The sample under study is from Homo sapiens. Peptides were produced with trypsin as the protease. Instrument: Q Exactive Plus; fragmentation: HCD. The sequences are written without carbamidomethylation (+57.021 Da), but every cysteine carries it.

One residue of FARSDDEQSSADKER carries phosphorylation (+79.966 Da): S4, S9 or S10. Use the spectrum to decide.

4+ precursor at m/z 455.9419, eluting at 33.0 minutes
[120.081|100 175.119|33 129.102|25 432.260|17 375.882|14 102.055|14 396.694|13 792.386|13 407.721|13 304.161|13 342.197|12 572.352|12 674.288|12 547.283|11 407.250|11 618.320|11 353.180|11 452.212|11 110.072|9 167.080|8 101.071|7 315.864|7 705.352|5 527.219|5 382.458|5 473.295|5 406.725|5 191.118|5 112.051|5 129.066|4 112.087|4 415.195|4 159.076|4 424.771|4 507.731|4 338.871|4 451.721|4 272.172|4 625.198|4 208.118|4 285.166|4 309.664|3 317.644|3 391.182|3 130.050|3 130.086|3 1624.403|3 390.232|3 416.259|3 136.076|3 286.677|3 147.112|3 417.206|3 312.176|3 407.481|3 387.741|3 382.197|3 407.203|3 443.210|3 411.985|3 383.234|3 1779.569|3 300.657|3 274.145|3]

S4 carries the modification: FARS[+79.9663]DDEQSSADKER. The signal assigned to y(7)^2 at 396.694 and y(7) at 792.386 is compatible with S4 and not with S9. Checked against y(6)^2 at 353.180, y(7)^2 at 396.694 and y(7) at 792.386: S4 fits, no fit for S10.

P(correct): 99%
Fragment annotation:
101.071,immonium Q
102.055,immonium E
112.087,immonium R-17
120.081,immonium F
159.076,int. SA
175.119,y(1)
191.118,a(2)
208.118,y(3)-17^2
274.145,y(4)^2
300.657,y(5)-18^2
304.161,y(2)
309.664,y(5)^2
353.180,y(6)^2
396.694,y(7)^2
432.260,y(3)
451.721,y(8)-18^2
452.212,y(8)-17^2
547.283,y(4)
618.320,y(5)
674.288,b(6)-98
705.352,y(6)
792.386,y(7)